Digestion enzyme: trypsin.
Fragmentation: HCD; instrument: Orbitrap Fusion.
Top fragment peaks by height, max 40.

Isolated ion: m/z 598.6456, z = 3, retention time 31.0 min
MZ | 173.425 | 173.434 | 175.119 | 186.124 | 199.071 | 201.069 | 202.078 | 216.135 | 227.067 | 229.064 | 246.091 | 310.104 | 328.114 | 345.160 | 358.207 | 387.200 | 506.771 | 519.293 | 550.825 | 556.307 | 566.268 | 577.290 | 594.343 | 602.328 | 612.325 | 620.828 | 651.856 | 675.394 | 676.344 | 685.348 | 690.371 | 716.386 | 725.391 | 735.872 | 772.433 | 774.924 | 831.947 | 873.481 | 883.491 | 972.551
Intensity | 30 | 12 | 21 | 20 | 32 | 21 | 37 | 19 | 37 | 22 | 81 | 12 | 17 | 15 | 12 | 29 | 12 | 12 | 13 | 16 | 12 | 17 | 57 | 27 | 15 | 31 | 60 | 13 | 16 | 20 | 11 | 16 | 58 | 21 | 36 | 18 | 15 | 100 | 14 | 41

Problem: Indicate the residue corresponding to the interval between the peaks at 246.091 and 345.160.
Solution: Observed difference: 99.069. Matching residue: valine (V). Residue mass: 99.068.

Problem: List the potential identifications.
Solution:
1. MNVFN[Deamidated]SKVTGLSKPDR	confident

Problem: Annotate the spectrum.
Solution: y8+ 873.481 | b2+ 246.091 | y12++ 651.856 | y13++ 725.391 | y11++ 594.343 | y9+ 972.551 | y7+ 772.433 | y3+ 387.200 | y5+ 602.328 | b2-NH3+ 229.064 | y1+ 175.119 | int SK 216.135 | y14++ 774.924 | y13-H2O++ 716.386 | y15++ 831.947 | b3+ 345.160 | y10++ 550.825 | y6++ 358.207

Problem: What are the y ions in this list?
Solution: y1, y3, y5, y6, y7, y8, y9, y10, y11, y12, y13, y14 and y15.

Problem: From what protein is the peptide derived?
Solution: Calcium-transporting ATPase (atp2a1l, A0A1S3NFL1, Salmo salar), residues 452 to 467.